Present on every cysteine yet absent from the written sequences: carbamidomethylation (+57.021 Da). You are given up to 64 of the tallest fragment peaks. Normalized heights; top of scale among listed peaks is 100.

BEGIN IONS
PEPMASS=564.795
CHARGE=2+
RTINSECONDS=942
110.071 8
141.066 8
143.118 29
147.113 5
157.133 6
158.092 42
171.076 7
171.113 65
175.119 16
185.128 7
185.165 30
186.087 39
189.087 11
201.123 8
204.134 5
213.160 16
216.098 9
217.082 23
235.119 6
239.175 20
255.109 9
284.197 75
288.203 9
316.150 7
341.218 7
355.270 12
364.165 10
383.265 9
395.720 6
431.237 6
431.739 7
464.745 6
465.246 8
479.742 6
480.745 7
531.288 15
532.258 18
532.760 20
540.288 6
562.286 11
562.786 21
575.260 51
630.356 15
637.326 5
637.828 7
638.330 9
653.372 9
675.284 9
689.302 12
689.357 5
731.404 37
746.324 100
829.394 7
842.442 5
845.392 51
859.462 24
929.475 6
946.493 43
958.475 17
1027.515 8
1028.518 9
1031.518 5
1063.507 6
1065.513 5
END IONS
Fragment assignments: 147.11 y1; 204.13 y2; 364.17 y3; 575.26 y5; 689.30 y6; 746.32 y7; 845.39 y8; 958.48 y9; 479.74 y9^2; 171.11 b2; 284.20 b3; 383.27 b4; 143.12 a2; 355.27 a4; 157.13 internal AL-28; 185.13 internal AL; 185.17 internal LV-28; 213.16 internal LV; 341.22 internal ALVG
Peptide matches:
- VALVGNPNCGK (confident)
Chemical formula: C47H81N15O15S | Theoretical neutral mass: 1127.5757 Da | Bond coverage: 8 of 10 | Precursor neutral mass: 1127.575 Da | Residues whose order the peaks leave open: V1-A2, P7-N8

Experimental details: Proteins were proteolysed with trypsin. Instrument used: Orbitrap Fusion. Fragmentation used: HCD.